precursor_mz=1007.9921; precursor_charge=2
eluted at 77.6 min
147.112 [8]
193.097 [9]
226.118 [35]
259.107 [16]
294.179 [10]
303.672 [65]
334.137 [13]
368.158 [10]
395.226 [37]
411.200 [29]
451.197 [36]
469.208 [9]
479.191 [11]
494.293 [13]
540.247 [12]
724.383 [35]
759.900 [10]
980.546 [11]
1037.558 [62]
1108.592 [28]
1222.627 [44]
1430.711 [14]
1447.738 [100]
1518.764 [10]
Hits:
  EFGYAPQNAGGSGATIVTFK - 0.99
Mods: none; Molecular formula: C91H135N23O29; Calculated monoisotopic mass: 2013.9796 Da; Share of listed intensity explained: 74%; Protein match: Endonuclease MutS2 (mutS2, Q8DSD1)
Fragment annotation: y15 (1447.738), y11 (1037.558), y13 (1222.627), y3 (395.226), y15++ (724.383), internal PQ (226.118), y12 (1108.592), b2-H2O (259.107), y15-NH3 (1430.711), y4 (494.293), b3 (334.137), b4-H2O (479.191), y10 (980.546), y16 (1518.764), internal FGY (368.158), y2 (294.179), y16++ (759.900), y1 (147.112)

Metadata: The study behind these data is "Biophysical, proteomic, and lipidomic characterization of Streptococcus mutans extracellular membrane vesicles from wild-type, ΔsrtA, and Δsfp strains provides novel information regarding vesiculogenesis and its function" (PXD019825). Sample species: Streptococcus mutans serotype C. Experimental condition: material: cytoplasmic membrane; medium: Terleckyj defined medium; genotype: wild type. Protease for the digest: trypsin. Data were collected on Q Exactive HF.